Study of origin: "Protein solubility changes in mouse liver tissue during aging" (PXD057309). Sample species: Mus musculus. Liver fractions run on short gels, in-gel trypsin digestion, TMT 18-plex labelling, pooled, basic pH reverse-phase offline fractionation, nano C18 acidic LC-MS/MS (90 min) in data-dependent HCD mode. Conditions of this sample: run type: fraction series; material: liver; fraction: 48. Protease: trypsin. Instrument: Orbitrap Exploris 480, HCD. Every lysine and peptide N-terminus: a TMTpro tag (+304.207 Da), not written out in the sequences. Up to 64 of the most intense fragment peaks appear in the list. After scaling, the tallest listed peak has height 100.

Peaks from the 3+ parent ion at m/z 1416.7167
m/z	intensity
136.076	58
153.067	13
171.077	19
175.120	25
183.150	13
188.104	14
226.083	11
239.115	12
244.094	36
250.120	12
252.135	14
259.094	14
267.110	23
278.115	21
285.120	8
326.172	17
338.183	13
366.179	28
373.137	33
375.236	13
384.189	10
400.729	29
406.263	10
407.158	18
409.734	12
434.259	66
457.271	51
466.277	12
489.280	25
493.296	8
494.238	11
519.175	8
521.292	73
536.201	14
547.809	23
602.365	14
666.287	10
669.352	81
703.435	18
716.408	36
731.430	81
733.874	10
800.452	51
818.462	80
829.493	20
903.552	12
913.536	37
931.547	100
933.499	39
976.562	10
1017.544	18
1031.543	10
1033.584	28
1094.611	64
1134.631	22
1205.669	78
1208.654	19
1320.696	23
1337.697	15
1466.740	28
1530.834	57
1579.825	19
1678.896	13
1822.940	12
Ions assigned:
* 136.076 = Y immonium
* 175.120 = y1
* 226.083 = int. NE-H2O
* 244.094 = int. NE
* 250.120 = int. YN-CO
* 259.094 = int. EE
* 278.115 = int. YN
* 326.172 = int. PID
* 373.137 = int. NEE
* 375.236 = y3
* 406.263 = a1
* 407.158 = int. YNE
* 434.259 = b1
* 489.280 = y4
* 493.296 = a2
* 521.292 = b2
* 536.201 = int. YNEE
* 602.365 = y5
* 703.435 = a4
* 716.408 = y6
* 731.430 = b4
* 800.452 = b5-H2O
* 818.462 = b5
* 829.493 = y7
* 903.552 = a6
* 913.536 = b6-H2O
* 931.547 = b6
* 976.562 = y8
* 1033.584 = y9
* 1094.611 = b7
* 1134.631 = y10
* 1205.669 = y11
* 1208.654 = b8
* 1320.696 = y12
* 1337.697 = b9
* 1466.740 = b10
* 1530.834 = y14
* 1579.825 = b11
* 1678.896 = b12
* 1822.940 = y16
Call: ESPLSLYNEELVSM[Oxidation]NVQGDYEPIDATGFININSLR, probability 99%
Calculated mass: 4247.0905 Da; Share of listed intensity explained: 73%; Protein match: Argininosuccinate synthase (Ass1, P16460); Location: 364-398; Species: Mus musculus; Stretches of unproven order: P3-L4, S13-D19, Y20-E21, P22-I23, S33-L34